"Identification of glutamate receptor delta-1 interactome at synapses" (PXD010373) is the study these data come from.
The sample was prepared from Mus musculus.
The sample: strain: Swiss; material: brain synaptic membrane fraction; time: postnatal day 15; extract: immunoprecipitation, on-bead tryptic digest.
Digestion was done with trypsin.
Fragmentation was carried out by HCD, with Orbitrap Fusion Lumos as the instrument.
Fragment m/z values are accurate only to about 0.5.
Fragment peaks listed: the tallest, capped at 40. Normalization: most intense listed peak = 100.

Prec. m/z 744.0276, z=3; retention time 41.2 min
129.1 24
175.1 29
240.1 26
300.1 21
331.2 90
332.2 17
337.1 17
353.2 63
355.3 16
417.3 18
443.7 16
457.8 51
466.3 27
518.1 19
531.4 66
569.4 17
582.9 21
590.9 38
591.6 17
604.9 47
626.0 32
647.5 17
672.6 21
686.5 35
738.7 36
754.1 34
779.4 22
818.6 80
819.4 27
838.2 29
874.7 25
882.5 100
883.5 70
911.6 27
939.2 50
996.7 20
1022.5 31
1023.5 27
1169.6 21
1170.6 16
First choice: SSHSHHLQFFYADLTNPTK
Certainty: fairly confident, 90%
Other possibilities: none in contention
Modifications: none | Intensity explained: 29% | Cleavages seen: 6 of 18 | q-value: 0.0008 | Source protein: Teneurin-4 (Tenm4, Q3UHK6) | Location: 2306-2324 | Observed mass: 2229.061 Da | Order taken from the database: H3-Q8, A12-T15, N16-K19
Identified fragments: b9++ = 531.4; b8++ = 457.8; b10++ = 604.9; b11++ = 686.5; y9 = 1022.5; b2 = 175.1; y1-H2O = 129.1; y13++ or b13++ = 779.4; y10 = 1169.6; b5-H2O = 518.1; b6++ or y6++ = 337.1; b15+++ = 591.6; y10 isotope = 1170.6